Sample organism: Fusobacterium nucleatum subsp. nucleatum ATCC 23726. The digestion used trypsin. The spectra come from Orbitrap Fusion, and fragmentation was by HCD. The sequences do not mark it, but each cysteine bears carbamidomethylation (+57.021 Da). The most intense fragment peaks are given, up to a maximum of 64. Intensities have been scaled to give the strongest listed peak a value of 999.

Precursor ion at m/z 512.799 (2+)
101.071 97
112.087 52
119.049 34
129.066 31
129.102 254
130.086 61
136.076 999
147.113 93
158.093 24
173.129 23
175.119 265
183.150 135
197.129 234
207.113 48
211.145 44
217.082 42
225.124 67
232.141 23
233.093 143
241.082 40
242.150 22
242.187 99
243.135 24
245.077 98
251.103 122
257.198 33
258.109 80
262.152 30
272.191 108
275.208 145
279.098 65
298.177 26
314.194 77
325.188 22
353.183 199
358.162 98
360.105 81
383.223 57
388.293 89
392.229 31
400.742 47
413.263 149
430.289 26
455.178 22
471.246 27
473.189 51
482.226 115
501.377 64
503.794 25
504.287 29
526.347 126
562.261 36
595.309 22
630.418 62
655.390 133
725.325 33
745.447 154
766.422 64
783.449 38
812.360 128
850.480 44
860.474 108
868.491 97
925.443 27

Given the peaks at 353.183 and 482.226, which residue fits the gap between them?
They sit 129.043 apart, and that matches glutamate (E) (residue mass 129.043).

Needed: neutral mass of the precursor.
M = (m/z − 1.00728) × 2 = 1023.583 Da.

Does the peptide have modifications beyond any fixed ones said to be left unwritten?
Yes. Present: cyclisation to pyroglutamate on the N-terminus.

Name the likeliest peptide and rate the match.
{"[-17.0265]-QIQEIVRR": 0.99}

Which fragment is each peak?
imm Q (101.071); imm R-NH3 (112.087); y1-NH3 (158.093); y1 (175.119); a2 (197.129); b2-H2O (207.113); b2 (225.124); y4^2 (272.191); y2-NH3 (314.194); a3 (325.188); b3 (353.183); y6-NH3^2 (392.229); y6^2 (400.742); y3-NH3 (413.263); y3 (430.289); b4 (482.226); prec-H2O^2 (503.794); prec-NH3^2 (504.287); y4-NH3 (526.347); b5 (595.309); y5-NH3 (655.390); y6-NH3 (783.449); b7 (850.480)